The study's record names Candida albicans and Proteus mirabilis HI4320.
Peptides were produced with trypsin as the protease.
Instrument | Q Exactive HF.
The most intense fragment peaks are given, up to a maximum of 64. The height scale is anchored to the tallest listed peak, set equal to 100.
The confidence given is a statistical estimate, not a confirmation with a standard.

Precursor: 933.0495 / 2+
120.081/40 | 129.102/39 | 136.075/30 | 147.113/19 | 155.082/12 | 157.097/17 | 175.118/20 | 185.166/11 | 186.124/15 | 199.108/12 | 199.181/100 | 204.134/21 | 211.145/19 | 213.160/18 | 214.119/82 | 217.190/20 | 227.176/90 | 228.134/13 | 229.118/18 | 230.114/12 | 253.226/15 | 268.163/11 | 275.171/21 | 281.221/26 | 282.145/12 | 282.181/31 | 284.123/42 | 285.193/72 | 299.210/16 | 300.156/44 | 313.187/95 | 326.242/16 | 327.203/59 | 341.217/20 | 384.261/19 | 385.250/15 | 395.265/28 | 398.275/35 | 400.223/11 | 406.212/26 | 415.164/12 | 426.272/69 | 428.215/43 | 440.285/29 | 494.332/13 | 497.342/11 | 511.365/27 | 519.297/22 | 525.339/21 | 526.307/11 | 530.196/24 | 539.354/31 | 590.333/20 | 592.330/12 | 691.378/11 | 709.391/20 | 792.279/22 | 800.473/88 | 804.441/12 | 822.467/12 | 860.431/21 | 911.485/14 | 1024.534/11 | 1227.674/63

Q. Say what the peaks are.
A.
- a2, 199.181
- internal-VGGV, 313.187
- b2, 227.176
- y8, 800.473
- internal-VGG, 214.119
- y12, 1227.674
- internal-IVGG, 327.203
- internal-PTT, 300.156
- internal-PTTQ, 428.215
- y1-H2O, 129.102
- b6, 539.354
- internal-PLA, 282.181
- b5, 440.285
- internal-PLAL, 395.265
- y4, 406.212
- y5, 519.297
- y2, 204.134
- y3, 275.171
- y6, 590.333
- y1, 147.113
- b3, 326.242
- y2-H2O, 186.124
- internal-PTT-H2O, 282.145
- internal-PLALM, 526.307

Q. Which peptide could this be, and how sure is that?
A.
- IIVGGVVPTTQPLALMAGK | 0.99

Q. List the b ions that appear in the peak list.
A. b2, b3, b5 and b6.